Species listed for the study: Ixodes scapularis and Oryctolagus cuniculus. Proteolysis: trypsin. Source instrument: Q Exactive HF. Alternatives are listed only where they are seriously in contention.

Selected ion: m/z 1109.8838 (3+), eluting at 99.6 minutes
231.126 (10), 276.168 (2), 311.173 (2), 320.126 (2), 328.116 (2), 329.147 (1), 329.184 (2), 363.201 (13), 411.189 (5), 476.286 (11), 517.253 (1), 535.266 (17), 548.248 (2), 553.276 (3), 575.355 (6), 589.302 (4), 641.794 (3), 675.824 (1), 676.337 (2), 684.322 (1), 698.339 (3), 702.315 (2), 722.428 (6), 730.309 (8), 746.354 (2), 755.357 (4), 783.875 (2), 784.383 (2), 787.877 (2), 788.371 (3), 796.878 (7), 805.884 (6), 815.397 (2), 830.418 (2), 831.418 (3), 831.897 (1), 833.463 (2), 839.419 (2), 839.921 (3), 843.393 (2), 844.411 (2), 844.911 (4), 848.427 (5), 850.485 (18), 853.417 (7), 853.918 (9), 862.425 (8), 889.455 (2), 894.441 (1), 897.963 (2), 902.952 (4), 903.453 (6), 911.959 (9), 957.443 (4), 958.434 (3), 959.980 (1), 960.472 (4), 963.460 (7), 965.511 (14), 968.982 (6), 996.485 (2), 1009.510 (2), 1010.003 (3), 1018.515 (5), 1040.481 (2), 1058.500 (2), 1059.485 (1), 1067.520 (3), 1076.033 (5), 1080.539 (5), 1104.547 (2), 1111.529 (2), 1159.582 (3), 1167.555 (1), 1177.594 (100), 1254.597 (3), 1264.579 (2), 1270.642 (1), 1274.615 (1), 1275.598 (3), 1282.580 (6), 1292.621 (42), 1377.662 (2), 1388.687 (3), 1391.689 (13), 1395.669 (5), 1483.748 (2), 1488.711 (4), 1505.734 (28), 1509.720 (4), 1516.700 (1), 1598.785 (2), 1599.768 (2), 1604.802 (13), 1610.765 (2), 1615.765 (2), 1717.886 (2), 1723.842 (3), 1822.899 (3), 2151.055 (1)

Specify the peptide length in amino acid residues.
Length: 30 residues.

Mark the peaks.
y2 +TR (276.168), y3 +S (363.201), y4 +I (476.286), y5 +V (575.355), y6 +F (722.428), y7 +Q (850.485), y8 +D (965.511), y9 +D (1080.539), y10 +P (1177.594), y10(2+) (589.302), y11 +D (1292.621), y12 +V (1391.689), y13 +N (1505.734), y14 +V (1604.802), y15 +L (1717.886), b5 (553.276), b8 +PPT (848.427), b9 +D (963.460), b11 +FG (1167.555), b12 +D (1282.580), b12(2+) (641.794), b13 +L (1395.669), b13(2+) (698.339), b14 +N (1509.720), b14(2+) (755.357), b15 +T (1610.765), b15(2+) (805.884), b16 +L (1723.842), b16(2+) (862.425), b17 +V (1822.899), b17(2+) (911.959), b18(2+) +N (968.982), b19(2+) +V (1018.515), b20 +D (2151.055), b20(2+) (1076.033), y7-NH3 (833.463), y10-H2O (1159.582), y11-H2O (1274.615), y11-NH3 (1275.598), y13-NH3 (1488.711), b5-H2O (535.266), b8-H2O (830.418), b12-H2O (1264.579), b13-H2O (1377.662), b14-H2O(2+) (746.354), b15-H2O(2+) (796.878), b16-H2O(2+) (853.417), b16-NH3(2+) (853.918), b17-H2O(2+) (902.952), b17-NH3(2+) (903.453), b18-H2O(2+) (959.980), b18-NH3(2+) (960.472), b19-H2O(2+) (1009.510), b19-NH3(2+) (1010.003), b20-NH3(2+) (1067.520), LNT-H2O internal (311.173), DFG internal (320.126), DPD internal (328.116), NVD internal (329.147), LNT internal (329.184), PPTD internal (411.189), PDDQFV internal (702.315)

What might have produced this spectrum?
ATDKHPPTDFGDLNTLVNVDPDDQFVISTR, confident, 99%

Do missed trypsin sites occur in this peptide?
Total missed: 1 (after K4).

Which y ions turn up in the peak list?
y2, y3, y4, y5, y6, y7, y8, y9, y10, y11, y12, y13, y14 and y15.

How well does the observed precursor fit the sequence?
The m/z calculates to 1109.8758, so the error is +7.2 ppm.

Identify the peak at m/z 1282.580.
You are looking at b12 at m/z 1282.580, which corresponds to the first 12 residues (ATDKHPPTDFGD), charge 1+.